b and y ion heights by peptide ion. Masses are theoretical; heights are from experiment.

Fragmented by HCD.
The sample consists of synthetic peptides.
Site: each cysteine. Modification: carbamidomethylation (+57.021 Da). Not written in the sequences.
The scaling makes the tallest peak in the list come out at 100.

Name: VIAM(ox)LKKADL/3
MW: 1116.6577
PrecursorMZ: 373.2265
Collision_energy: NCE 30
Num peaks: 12
132.102 16 y1
213.160 7 b2
247.129 13 y2
344.224 4 y6²⁺
417.741 31 y7²⁺
446.261 20 y4
453.260 100 y8²⁺
509.802 33 y9²⁺
574.356 26 y5
687.440 27 y6
834.475 7 y7
905.512 8 y8

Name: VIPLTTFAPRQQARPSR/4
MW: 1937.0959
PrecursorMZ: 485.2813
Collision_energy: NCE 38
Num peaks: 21
175.119 14 y1
213.160 17 b2
359.204 12 y3
365.876 4 y9³⁺
389.555 3 y10³⁺
421.733 3 y7²⁺
438.578 6 y11³⁺
472.260 17 y12³⁺
505.943 100 y13³⁺
527.307 4 b14³⁺
543.638 74 y14³⁺
548.310 8 y9²⁺
575.988 43 y15³⁺
583.829 9 y10²⁺
586.342 2 y5
657.363 15 y11²⁺
707.887 19 y12²⁺
714.401 1 y6
758.411 42 y13²⁺
814.953 16 y14²⁺
842.459 2 y7

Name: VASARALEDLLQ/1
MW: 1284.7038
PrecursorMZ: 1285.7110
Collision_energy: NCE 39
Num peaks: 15
147.076 3 y1
171.113 12 b2
258.145 11 b3
260.160 4 y2
329.182 5 b4
485.283 29 b5
556.320 7 b6
669.404 5 b7
798.447 21 b8
913.474 100 b9
957.536 1 y8
1026.558 7 b10
1028.573 2 y9
1115.605 2 y10
1139.642 6 b11

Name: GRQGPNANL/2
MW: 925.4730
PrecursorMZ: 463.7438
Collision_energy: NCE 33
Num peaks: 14
132.102 29 y1
214.130 21 b2
246.145 26 y2
248.635 7 b5²⁺
305.656 9 b6²⁺
317.182 2 y3
341.175 29 b7²⁺
342.188 16 b3
399.210 38 b4
496.263 3 b5
610.306 100 b6
681.343 91 b7
713.358 3 y7
795.386 60 b8

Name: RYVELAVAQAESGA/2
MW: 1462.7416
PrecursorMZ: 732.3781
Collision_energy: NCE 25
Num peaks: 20
147.076 31 y2
234.108 88 y3
363.151 31 y4
416.240 19 b7²⁺
419.240 12 b3
434.188 38 y5
451.758 31 b8²⁺
515.788 12 b9²⁺
548.283 12 b4
551.306 25 b10²⁺
562.247 31 y6
615.828 12 b11²⁺
633.284 31 y7
661.367 19 b5
732.404 50 b6
831.472 100 b7
902.509 69 b8
1030.568 38 b9
1101.605 25 b10
1230.648 12 b11